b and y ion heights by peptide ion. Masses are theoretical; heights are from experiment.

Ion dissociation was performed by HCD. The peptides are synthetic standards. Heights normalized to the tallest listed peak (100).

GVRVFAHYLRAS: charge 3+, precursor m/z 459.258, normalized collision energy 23
106.050	15 "y1"
157.097	2 "b2"
305.171	6 "y5^2"
333.188	4 "y3"
373.701	39 "y6^2"
384.219	100 "b7^2"
409.219	5 "y7^2"
446.272	50 "y4"
465.751	29 "b8^2"
522.293	3 "b9^2"
532.288	4 "y9^2"
559.335	6 "b5"
609.336	86 "y5"
610.338	29 "y10^2"
630.372	44 "b6"
635.862	3 "b11^2"
767.431	6 "b7"

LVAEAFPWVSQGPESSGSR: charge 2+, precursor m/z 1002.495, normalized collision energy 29
175.119	2 "y1"
213.160	6 "b2"
284.197	5 "b3"
319.172	2 "y3"
406.204	3 "y4"
413.239	4 "b4"
484.277	10 "b5"
493.237	3 "y5"
631.345	7 "b6"
687.326	21 "y13^2"
719.332	5 "y7"
760.860	9 "y14^2"
776.353	14 "y8"
904.412	5 "y9"
914.477	2 "b8"
991.444	34 "y10"
1013.545	2 "b9"
1090.512	9 "y11"
1276.592	7 "y12"
1373.644	100 "y13"
1520.713	13 "y14"
1591.750	6 "y15"
1791.830	2 "y17"

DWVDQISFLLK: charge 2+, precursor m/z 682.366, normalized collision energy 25
147.113	20 "y1"
260.197	16 "y2"
302.114	100 "b2"
373.281	15 "y3"
401.182	23 "b3"
520.349	22 "y4"
531.813	4 "y9^2"
607.381	32 "y5"
720.465	16 "y6"
757.352	9 "b6"
844.384	8 "b7"
848.524	11 "y7"
963.551	77 "y8"
1062.619	72 "y9"

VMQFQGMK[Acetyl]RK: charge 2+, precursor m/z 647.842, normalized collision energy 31
147.113	36 "y1"
231.116	27 "b2"
331.194	5 "y5^2"
359.175	35 "b3"
395.224	6 "y6^2"
468.758	16 "y7^2"
473.319	6 "y3"
532.787	40 "y8^2"
598.307	85 "y9^2"
604.360	5 "y4"
661.381	66 "y5"
789.440	55 "y6"
936.508	100 "y7"
1064.567	58 "y8"
1195.607	6 "y9"

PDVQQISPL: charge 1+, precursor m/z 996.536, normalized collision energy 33
213.087	65 "b2"
229.155	18 "y2"
312.155	62 "b3"
316.187	10 "y3"
440.214	92 "b4"
568.273	100 "b5"
681.357	23 "b6"
768.389	12 "b7"

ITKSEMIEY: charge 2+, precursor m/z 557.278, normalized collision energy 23
182.081	100 "y1"
215.139	15 "b2"
311.124	26 "y2"
345.678	4 "b6^2"
402.220	4 "b7^2"
424.208	3 "y3"
466.742	33 "b8^2"
559.309	7 "b5"
690.349	29 "b6"
803.433	79 "b7"
932.476	61 "b8"
1000.466	19 "y8"

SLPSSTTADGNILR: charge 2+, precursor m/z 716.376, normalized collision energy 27
175.119	1 "y1"
201.123	3 "b2"
288.203	1 "y2"
572.352	5 "y5"
616.318	100 "y12^2"
687.378	5 "y6"
758.416	6 "y7"
859.463	6 "y8"
960.511	5 "y9"
1047.543	7 "y10"
1134.575	5 "y11"
1231.628	7 "y12"

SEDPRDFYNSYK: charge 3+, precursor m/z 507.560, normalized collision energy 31
147.113	5 "y1"
217.082	11 "b2"
310.176	3 "y2"
332.109	5 "b3"
397.208	2 "y3"
511.251	2 "y4"
595.285	100 "y9^2"
652.799	2 "y10^2"
674.314	2 "y5"
717.320	2 "y11^2"

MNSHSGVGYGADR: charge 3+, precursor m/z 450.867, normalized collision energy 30
175.119	23 "y1"
209.606	1 "y4^2"
246.091	1 "b2"
290.146	7 "y2"
291.138	5 "y5^2"
307.621	1 "b6^2"
361.183	10 "y3"
418.204	100 "y4"
470.182	4 "b4"
509.739	13 "y10^2"
553.255	7 "y11^2"
557.214	3 "b5"
581.268	19 "y5"
610.276	11 "y12^2"
614.235	9 "b6"
638.289	51 "y6"
713.304	7 "b7"
737.358	3 "y7"
770.325	18 "b8"
794.379	13 "y8"
881.411	21 "y9"

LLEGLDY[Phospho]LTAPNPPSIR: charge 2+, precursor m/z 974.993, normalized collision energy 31
175.119	4 "y1"
227.175	11 "b2"
288.203	2 "y2"
356.218	2 "b3"
375.235	2 "y3"
413.239	7 "b4"
472.288	6 "y4"
526.324	2 "b5"
569.341	43 "y5"
641.350	3 "b6"
683.383	4 "y6"
780.436	100 "y7"
851.473	37 "y8"
884.380	7 "b7"
952.521	39 "y9"
997.464	3 "b8"
1065.605	18 "y10"
1098.512	1 "b9"
1169.549	1 "b10"
1308.635	11 "y11"
1423.662	15 "y12"
1536.746	2 "y13"
1593.767	5 "y14"